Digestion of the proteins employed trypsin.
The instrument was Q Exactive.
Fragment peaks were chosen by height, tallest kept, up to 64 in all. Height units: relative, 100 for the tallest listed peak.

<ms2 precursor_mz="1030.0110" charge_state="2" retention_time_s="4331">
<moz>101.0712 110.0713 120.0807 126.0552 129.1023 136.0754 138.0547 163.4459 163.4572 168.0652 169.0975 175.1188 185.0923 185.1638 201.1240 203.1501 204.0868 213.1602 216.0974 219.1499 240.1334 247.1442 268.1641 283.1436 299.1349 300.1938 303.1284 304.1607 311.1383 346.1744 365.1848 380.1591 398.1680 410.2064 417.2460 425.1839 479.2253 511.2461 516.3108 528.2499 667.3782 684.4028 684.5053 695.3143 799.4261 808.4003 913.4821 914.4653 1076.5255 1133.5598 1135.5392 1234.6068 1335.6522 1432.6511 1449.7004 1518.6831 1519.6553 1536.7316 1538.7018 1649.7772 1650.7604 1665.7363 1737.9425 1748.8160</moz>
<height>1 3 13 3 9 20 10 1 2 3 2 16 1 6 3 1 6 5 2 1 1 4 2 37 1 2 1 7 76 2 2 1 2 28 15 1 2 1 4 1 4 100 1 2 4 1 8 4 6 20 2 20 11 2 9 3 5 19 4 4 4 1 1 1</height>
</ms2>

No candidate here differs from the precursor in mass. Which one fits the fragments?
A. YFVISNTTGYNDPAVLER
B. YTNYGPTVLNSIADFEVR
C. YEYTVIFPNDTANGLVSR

A, which is YFVISNTTGYNDPAVLER.

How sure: 0.99
Ion assignments: immonium F at 120.0807; immonium Y at 136.0754; PA internal at 169.0975; y1 at 175.1188; VI-28 internal at 185.1638; IS internal at 201.1240; VI internal at 213.1602; NT internal at 216.0974; FV-28 internal at 219.1499; FV internal at 247.1442; PAV internal at 268.1641; a2 at 283.1436; VIS internal at 300.1938; SNT internal at 303.1284; y2 at 304.1607; b2 at 311.1383; NDPA internal at 398.1680; b3 at 410.2064; y3 at 417.2460; y4 at 516.3108; y6-17 at 667.3782; y6 at 684.4028; y7 at 799.4261; y8 at 913.4821; y9 at 1076.5255; y10 at 1133.5598; y11 at 1234.6068; y12 at 1335.6522; y13-17 at 1432.6511; y13 at 1449.7004; y14 at 1536.7316